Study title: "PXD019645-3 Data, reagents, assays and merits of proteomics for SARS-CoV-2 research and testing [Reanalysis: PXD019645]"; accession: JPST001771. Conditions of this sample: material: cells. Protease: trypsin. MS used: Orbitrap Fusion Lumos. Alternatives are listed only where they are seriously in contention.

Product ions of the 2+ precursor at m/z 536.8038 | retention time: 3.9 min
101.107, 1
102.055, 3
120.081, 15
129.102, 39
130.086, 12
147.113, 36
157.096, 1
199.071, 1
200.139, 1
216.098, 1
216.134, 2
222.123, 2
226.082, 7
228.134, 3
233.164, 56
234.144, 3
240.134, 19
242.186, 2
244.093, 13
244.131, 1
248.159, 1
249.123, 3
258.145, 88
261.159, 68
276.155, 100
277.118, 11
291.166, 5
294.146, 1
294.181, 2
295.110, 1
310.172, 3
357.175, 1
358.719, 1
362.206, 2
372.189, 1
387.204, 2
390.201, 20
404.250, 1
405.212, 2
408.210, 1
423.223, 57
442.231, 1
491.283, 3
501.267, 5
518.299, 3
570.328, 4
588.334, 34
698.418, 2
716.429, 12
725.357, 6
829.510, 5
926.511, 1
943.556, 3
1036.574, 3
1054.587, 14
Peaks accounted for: 101.107: imm(K), 102.055: a1, 129.102: y1-H2O, 130.086: y1-NH3, 147.113: y1, 216.098: a2, 216.134: y2-H2O, 226.082: b2-H2O, 234.144: y2, 240.134: internal SLG-H2O, 244.093: b2, 258.145: internal SLG, 291.166: y3, 357.175: b3, 358.719: y7++, 404.250: y4, 442.231: internal PSLGS, 491.283: y5, 570.328: y6-H2O, 588.334: y6, 698.418: y7-H2O, 716.429: y7, 829.510: y8, 943.556: y9
Top candidate: ENIKPSLGSK (99%)
PTMs: none | Elemental formula: C46H81N13O16 | Mass error: +0.6 ppm | Bond coverage: 9 of 9 | Observed mass: 1071.593 Da